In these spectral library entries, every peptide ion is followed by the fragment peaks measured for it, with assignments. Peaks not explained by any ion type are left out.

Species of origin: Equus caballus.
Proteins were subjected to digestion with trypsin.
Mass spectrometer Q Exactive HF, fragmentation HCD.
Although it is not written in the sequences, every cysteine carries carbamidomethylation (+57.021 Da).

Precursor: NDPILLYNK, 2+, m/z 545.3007
650.387 : 100 (y(5)), 183.149 : 70 (internal PI-CO),
860.524 : 69 (y(7)), 537.304 : 58 (y(4)),
424.220 : 54 (y(3)), 430.767 : 50 (y(7)^2),
202.082 : 44 (a(2)), 324.229 : 43 (internal PIL),
230.078 : 41 (b(2)), 211.144 : 39 (internal PI),
261.156 : 37 (y(2)), 763.472 : 36 (y(6)),
129.103 : 31 (y(1)-H2O), 147.113 : 22 (y(1)),
437.316 : 22 (internal PILL), 327.130 : 19 (b(3)),
136.076 : 16 (imm. Y), 227.176 : 14 (internal IL),
213.051 : 13 (b(2)-NH3), 310.103 : 12 (b(3)-NH3),
130.086 : 10 (y(1)-NH3), 212.067 : 8 (b(2)-H2O),
244.130 : 8 (y(2)-NH3), 600.375 : 8 (internal PILLY),
278.113 : 8 (internal YN)
Estimated confidence: very strong, 99%

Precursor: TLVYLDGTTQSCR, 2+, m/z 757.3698
215.139 : 100 (b(2)), 924.385 : 89 (y(8)),
1200.532 : 78 (y(10)), 187.144 : 67 (a(2)),
1037.469 : 67 (y(9)), 809.358 : 64 (y(7)),
314.208 : 40 (b(3)), 1299.599 : 27 (y(11)),
235.144 : 17 (internal VY-CO), 651.288 : 15 (y(5)),
263.139 : 14 (internal VY), 422.182 : 9 (y(3)),
249.160 : 8 (internal YL-CO), 752.337 : 8 (y(6)),
477.271 : 8 (b(4)), 550.242 : 7 (y(4)),
175.119 : 7 (y(1)), 906.373 : 6 (y(8)-H2O),
449.277 : 5 (a(4)), 1019.463 : 5 (y(9)-H2O),
1182.523 : 5 (y(10)-H2O), 277.155 : 4 (internal YL),
392.181 : 4 (internal YLD), 907.362 : 4 (y(8)-NH3),
376.224 : 3 (internal LVY), 335.150 : 3 (y(2))
Estimated confidence: very strong, 99%